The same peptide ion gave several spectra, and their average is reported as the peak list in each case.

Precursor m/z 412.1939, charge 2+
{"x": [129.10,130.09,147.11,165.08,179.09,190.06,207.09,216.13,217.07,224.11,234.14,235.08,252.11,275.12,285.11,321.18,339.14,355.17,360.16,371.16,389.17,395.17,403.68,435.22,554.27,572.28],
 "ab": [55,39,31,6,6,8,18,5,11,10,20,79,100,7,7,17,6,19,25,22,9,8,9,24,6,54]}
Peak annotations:
mz,ion
147.11,y1 +K
234.14,y2 +S
321.18,y3 +S
435.22,y4 +N
572.28,y5 +H
355.17,y6++ +H
252.11,b2 +NH
389.17,b3 +H
339.14,b6++ +NSS
129.10,y1-H2O
130.09,y1-NH3
216.13,y2-H2O
554.27,y5-H2O
235.08,b2-NH3
371.16,b3-H2O
224.11,a2
403.68,prec-NH3++
275.12,int HH
Candidate: NHHNSSK
How sure: secure, 99%
PTMs: none | Formula: C32H50N14O12 | Calculated monoisotopic mass: 822.3733 Da | Explained intensity: 85% | Bond coverage: 6 of 6 | Order taken from the database: none

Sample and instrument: This one is from Homo sapiens. Spectra were acquired by HCD fragmentation.